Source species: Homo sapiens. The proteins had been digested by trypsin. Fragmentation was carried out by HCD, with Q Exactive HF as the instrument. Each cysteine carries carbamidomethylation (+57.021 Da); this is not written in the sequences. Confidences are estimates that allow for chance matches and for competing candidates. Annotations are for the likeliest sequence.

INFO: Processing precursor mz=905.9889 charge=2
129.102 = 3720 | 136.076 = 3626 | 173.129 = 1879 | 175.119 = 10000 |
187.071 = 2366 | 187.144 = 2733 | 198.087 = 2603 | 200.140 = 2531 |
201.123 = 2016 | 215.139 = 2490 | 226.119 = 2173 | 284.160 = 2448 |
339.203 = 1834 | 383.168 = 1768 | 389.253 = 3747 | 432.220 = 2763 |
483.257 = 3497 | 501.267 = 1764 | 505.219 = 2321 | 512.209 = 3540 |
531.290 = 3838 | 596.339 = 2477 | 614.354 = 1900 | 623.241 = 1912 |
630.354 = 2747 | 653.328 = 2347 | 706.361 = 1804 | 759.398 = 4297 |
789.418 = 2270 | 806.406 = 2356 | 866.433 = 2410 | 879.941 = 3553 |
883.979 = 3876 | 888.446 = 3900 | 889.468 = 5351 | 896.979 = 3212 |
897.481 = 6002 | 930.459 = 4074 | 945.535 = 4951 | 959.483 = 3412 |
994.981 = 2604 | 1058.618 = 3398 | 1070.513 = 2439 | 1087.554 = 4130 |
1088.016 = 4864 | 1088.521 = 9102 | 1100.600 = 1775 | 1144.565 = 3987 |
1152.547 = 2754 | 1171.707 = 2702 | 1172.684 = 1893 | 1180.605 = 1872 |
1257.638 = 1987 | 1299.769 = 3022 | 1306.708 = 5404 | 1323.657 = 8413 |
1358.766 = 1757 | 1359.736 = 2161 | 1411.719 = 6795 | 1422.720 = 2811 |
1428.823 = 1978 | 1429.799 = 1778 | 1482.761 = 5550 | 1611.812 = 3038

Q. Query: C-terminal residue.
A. Arginine (R).

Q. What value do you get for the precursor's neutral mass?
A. Subtract 1.00728 from the m/z and multiply the result by 2: 1809.963 Da.

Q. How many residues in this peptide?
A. Residues: 15.

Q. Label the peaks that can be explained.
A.
- 175.119: y(1)
- 383.168: b(3)
- 389.253: y(3)
- 501.267: y(4)-17
- 512.209: b(4)
- 614.354: y(5)-17
- 623.241: b(5)-17
- 866.433: b(7)
- 896.979: prec-18^2
- 897.481: prec-17^2
- 945.535: y(8)
- 1058.618: y(9)
- 1171.707: y(10)
- 1180.605: b(10)
- 1299.769: y(11)
- 1422.720: b(12)
- 1428.823: y(12)

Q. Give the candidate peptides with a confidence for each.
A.
1. [Gln->pyro-Glu]-QRDEQLLTNVLETLR, probability 0.99

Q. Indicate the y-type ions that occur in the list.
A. y1, y3, y8, y9, y10, y11 and y12.

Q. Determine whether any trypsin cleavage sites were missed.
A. Missed cleavages: 1; C-terminal to R2.

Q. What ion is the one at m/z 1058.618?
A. The ion y(9) gives the peak at m/z 1058.618; it corresponds to the last 9 residues (LTNVLETLR), charge 1+.